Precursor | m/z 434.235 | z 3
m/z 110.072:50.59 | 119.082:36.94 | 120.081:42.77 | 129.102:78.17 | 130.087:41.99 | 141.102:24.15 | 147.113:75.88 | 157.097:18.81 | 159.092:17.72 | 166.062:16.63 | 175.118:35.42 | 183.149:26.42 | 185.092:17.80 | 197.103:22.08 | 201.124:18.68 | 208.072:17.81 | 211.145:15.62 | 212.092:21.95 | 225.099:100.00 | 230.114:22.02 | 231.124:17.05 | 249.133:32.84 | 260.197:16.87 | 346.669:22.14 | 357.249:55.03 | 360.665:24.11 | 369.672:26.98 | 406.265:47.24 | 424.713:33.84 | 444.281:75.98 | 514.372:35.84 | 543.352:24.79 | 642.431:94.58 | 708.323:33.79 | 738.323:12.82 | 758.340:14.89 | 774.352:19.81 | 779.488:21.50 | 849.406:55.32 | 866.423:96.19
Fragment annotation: y1 (147.11) | y2 (260.20) | y3 (357.25) | y4 (444.28) | y5 (543.35) | b6 (758.34) | y1-H2O (129.10) | y1-NH3 (130.09) | b2-NH3 (249.13) | imm(H) (110.07) | imm(F) (120.08)
Leading candidate: KHFEDTVSPIK, 99%
Modifications: none
Molecular formula: C59H93N15O18
Explained intensity: 35%
From protein: Uncharacterized protein YurQ (yurQ, O32158)
Protein's organism: Bacillus subtilis
Precursor neutral mass: 1299.683 Da
Order taken from the database: K1-T6

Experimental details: The biological source of the sample is Bacillus subtilis subsp. subtilis str. 168. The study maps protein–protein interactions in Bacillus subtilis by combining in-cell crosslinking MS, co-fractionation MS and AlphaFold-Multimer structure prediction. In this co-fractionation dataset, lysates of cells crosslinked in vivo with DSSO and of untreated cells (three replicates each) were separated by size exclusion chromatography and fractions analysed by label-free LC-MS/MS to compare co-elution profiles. Recorded for this sample: strain: 168. Proteolysis was carried out with trypsin. Data were collected on Q Exactive.